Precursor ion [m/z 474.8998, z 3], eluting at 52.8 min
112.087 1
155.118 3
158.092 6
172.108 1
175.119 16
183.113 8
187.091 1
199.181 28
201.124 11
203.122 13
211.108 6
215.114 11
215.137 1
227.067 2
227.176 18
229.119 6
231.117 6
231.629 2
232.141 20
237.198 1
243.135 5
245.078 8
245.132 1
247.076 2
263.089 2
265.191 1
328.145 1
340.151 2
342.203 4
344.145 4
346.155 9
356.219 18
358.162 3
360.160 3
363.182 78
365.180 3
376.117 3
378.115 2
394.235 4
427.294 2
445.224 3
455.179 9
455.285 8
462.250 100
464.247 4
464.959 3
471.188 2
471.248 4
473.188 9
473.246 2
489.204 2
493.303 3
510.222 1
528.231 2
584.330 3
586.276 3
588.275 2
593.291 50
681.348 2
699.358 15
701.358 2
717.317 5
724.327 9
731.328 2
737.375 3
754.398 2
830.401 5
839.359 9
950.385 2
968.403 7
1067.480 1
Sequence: LIEVEDMMVMGR (almost certain, 99%)
Modifications: none; Order taken from the database: none
Assigned peaks: immonium R-NH3 (112.087), y1-NH3 (158.092), y1 (175.119), a2 (199.181), int. EV-CO (201.124), int. MV-CO (203.122), int. EV-H2O (211.108), y2-NH3 (215.114), int. ED-H2O (227.067), b2 (227.176), int. EV (229.119), int. MV (231.117), y4 2+ (231.629), y2 (232.141), int. IE (243.135), int. ED (245.078), int. DM (247.076), int. MM (263.089), int. EVE-H2O (340.151), int. IEV (342.203), int. VED (344.145), y3-NH3 (346.155), b3 (356.219), int. EVE (358.162), y3 (363.182), int. EDM (376.117), int. DMM (378.115), a4 (427.294), y4-NH3 (445.224), b4 (455.285), y4 (462.250), int. IEVE (471.248), int. EVED (473.188), b5 (584.330), y5 (593.291), b6-H2O (681.348), b6 (699.358), y6 (724.327), b7 (830.401), y7 (839.359), y8-H2O (950.385), y8 (968.403), y9 (1067.480)

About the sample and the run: In terms of species, the sample is from Homo sapiens. Enzyme used for proteolysis: trypsin. Spectra were acquired by HCD fragmentation.